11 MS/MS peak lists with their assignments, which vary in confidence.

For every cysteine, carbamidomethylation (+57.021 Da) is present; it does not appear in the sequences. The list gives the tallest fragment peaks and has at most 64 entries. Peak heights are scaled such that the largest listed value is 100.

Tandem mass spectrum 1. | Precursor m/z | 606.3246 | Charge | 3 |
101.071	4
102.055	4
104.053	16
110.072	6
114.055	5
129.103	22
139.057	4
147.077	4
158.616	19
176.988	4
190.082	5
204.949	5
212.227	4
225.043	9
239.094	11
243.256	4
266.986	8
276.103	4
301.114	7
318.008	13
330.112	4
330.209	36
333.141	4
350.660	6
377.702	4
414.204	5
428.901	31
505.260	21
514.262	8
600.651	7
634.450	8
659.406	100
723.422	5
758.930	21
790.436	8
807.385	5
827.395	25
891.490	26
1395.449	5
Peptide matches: {"N(deam)GQAANKAAVTMPSSKLK": 0.85}
Species: Escherichia coli
Ions assigned: 101.071: immonium Q, 104.053: immonium M, 129.103: y1-H2O, 301.114: b3, 330.209: y6^2, 414.204: b9^2, 505.260: b11-H2O^2, 514.262: b11^2, 600.651: prec-NH3^3, 659.406: y6, 723.422: y14^2, 758.930: y15^2, 790.436: y7, 827.395: b9, 891.490: y8

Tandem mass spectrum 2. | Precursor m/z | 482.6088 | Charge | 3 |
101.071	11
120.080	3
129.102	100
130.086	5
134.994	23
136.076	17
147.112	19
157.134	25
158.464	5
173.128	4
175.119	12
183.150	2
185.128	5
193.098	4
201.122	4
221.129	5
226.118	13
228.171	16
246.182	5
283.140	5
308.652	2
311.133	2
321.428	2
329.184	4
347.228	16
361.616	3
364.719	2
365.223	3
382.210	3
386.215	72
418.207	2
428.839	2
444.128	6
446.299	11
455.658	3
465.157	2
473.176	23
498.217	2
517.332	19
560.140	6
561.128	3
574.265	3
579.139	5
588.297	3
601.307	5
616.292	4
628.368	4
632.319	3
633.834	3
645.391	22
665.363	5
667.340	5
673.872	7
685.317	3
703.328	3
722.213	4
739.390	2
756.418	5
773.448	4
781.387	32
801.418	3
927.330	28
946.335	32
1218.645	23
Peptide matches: {"VKPQGYQQAVTVK": 0.99}
Species: Escherichia coli
Ions assigned: 101.071: immonium Q, 129.102: y1-H2O, 130.086: y1-NH3, 136.076: immonium Y, 147.112: y1, 228.171: b2, 246.182: y2, 283.140: int. PQG, 347.228: y3, 446.299: y4, 517.332: y5, 601.307: y11-NH3^2, 628.368: y6-NH3, 645.391: y6, 665.363: y12-NH3^2, 673.872: y12^2, 756.418: y7-NH3, 773.448: y7, 801.418: b7, 1218.645: y11

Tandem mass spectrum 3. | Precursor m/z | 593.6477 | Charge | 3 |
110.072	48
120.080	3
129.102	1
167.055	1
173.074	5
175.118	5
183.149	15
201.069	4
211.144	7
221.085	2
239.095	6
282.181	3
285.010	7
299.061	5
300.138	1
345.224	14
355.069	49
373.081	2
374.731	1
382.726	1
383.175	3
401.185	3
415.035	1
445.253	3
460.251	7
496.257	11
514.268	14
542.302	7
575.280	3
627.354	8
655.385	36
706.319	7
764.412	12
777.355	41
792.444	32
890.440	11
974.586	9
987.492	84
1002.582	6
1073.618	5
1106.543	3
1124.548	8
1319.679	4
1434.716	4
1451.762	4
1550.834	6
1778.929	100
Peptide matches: none found

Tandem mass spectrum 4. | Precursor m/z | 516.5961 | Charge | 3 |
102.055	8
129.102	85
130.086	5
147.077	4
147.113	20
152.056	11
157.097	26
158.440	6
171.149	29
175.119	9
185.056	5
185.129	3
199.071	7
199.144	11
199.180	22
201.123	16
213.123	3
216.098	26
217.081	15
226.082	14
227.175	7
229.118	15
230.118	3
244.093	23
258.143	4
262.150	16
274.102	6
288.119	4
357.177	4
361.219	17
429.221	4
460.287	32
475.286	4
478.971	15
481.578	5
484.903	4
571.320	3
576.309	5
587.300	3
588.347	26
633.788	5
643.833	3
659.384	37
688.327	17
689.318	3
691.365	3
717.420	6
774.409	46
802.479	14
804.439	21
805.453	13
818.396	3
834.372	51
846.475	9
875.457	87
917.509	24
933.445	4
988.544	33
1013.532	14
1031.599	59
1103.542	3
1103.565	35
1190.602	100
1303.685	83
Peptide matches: {"KWEDSPWRTVSR isolated at M+1": 0.35}
Ions assigned: 102.055: immonium E, 175.119: y1, 262.150: y2, 361.219: y3, 804.439: y6, 988.544: y8, 1103.565: y9

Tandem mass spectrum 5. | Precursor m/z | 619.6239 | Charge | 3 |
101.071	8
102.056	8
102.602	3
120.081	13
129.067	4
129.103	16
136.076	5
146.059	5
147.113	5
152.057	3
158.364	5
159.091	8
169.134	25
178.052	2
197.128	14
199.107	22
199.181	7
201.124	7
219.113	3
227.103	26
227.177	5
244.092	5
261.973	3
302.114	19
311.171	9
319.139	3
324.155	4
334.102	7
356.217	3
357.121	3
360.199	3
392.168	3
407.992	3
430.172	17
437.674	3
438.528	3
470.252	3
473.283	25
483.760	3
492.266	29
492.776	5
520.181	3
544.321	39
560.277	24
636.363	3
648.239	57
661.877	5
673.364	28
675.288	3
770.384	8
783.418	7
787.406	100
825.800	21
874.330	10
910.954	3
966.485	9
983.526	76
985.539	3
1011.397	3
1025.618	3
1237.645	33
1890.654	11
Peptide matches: {"WDW(diox)QPEPVNEALNAR": 0.55, "W(diox)DWQPEPVNEALNAR": 0.30}
The site of the modification is ambiguous.
Species: Escherichia coli
Ions assigned (top candidate): 101.071: immonium Q, 102.056: immonium E, 159.091: immonium W, 169.134: int. PV-CO, 197.128: int. PV, 199.107: int. PE-CO, 227.103: int. PE, 244.092: int. NE, 302.114: b2, 311.171: int. PVN, 324.155: int. PEP, 334.102: int. DW(diox), 360.199: y3, 473.283: y4, 492.266: y9^2, 520.181: b3, 544.321: y5, 648.239: b4, 673.364: y6, 770.384: y7-NH3, 787.406: y7, 874.330: b6, 983.526: y9

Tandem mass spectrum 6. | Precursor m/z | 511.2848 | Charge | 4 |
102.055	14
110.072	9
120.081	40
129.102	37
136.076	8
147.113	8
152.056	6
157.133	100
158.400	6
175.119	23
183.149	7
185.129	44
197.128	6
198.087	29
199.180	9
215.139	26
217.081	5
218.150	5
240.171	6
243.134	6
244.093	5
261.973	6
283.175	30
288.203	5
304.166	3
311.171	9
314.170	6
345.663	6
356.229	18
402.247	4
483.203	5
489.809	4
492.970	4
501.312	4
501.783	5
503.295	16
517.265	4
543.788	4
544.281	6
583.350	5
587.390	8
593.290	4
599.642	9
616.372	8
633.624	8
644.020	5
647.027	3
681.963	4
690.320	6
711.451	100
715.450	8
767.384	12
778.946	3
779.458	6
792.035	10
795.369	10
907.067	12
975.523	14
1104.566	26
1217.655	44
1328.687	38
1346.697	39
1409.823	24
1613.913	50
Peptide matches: {"LANEGFVARAPEAVIAKER isolated at M+1": 0.98}
Species: Escherichia coli
Ions assigned: 102.055: immonium E, 120.081: immonium F, 157.133: a2, 175.119: y1, 185.129: b2, 304.166: y2, 503.295: y4, 616.372: y5, 715.450: y6, 778.946: y14^2, 1409.823: y13, 1613.913: y15

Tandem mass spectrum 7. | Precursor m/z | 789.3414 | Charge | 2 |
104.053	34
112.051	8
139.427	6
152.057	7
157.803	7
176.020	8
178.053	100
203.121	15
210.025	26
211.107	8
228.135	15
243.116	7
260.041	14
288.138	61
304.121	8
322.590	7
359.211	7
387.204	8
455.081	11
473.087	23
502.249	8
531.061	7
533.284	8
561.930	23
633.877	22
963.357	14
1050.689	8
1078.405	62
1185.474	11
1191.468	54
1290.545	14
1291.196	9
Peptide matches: {"GVMVLDDEDRENEG": 0.90}
Species: Escherichia coli
Ions assigned: 104.053: immonium M, 288.138: b3, 359.211: a4, 387.204: b4, 963.357: y8, 1078.405: y9, 1191.468: y10, 1290.545: y11

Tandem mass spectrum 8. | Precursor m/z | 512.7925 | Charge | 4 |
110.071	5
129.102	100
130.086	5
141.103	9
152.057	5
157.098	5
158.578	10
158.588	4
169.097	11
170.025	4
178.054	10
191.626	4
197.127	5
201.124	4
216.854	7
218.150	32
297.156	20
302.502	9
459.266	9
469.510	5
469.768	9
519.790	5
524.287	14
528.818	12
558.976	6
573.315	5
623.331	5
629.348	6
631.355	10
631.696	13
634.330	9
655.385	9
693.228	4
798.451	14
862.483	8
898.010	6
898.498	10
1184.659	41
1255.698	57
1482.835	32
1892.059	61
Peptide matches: {"GVPAQINIAEVRKPELDAK": 0.90}
Species: Escherichia coli
Ions assigned: 129.102: a2, 130.086: y1-NH3, 141.103: int. PA-CO, 157.098: b2, 158.578: y3-NH3^2, 169.097: int. PA, 197.127: int. VP, 201.124: y2-NH3, 218.150: y2, 297.156: int. PAQ, 469.768: y8-H2O^2, 519.790: y9-NH3^2, 631.355: y17^3, 798.451: y14^2, 862.483: y15^2, 898.010: y16^2, 1184.659: y10, 1255.698: y11, 1482.835: y13, 1892.059: y17

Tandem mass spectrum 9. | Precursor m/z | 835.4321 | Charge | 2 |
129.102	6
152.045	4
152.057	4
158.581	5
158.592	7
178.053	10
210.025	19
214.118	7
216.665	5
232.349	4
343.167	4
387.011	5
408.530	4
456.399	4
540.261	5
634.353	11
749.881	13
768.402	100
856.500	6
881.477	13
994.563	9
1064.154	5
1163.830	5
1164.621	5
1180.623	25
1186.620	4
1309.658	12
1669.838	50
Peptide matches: {"AAAFEGELIPASQID(-h2o)R": 0.25, "AAAFEGELIPAS(-h2o)QIDR": 0.15}
The site of the modification is ambiguous.
Ions assigned (top candidate): 214.118: b3, 768.402: y7, 881.477: y8, 994.563: y9, 1180.623: y11, 1309.658: y12, 1669.838: prec

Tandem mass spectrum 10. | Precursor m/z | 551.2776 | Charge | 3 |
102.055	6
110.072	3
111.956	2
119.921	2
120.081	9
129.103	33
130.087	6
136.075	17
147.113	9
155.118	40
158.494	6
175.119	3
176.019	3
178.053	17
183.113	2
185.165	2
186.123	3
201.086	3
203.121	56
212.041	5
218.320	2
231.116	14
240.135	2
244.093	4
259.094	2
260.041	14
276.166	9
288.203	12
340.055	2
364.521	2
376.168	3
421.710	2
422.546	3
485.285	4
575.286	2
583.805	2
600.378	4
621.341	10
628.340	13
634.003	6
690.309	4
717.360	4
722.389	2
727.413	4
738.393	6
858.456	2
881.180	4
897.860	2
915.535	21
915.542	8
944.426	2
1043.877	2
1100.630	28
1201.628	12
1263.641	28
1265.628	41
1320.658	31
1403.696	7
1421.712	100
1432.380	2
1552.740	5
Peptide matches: {"VMTGPSKDNTPMFVK": 0.99}
Species: Escherichia coli
Ions assigned: 120.081: immonium F, 129.103: y1-H2O, 130.087: y1-NH3, 147.113: y1, 203.121: a2, 231.116: b2, 376.168: int. PMF, 575.286: y10-NH3^2, 621.341: y5, 722.389: y6, 1263.641: y11, 1320.658: y12, 1403.696: y13-H2O, 1421.712: y13, 1552.740: y14

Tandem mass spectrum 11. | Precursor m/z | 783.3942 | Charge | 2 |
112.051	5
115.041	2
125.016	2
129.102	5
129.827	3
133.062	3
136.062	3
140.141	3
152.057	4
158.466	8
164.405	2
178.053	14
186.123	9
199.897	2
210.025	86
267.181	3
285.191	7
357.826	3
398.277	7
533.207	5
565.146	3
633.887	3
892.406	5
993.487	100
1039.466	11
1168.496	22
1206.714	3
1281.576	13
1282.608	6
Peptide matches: {"GKVIEFSDDSIEAR": 0.90}
Species: Escherichia coli
Ions assigned: 186.123: b2, 267.181: b3-H2O, 285.191: b3, 398.277: b4, 892.406: y8, 1039.466: y9, 1168.496: y10, 1281.576: y11

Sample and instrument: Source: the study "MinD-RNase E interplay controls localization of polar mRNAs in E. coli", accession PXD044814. The sample analysed here came from Escherichia coli. The sample was digested using trypsin. Measurements were performed with Q Exactive Plus as the instrument. Charge deconvolution was applied to those fragments whose charge was readable.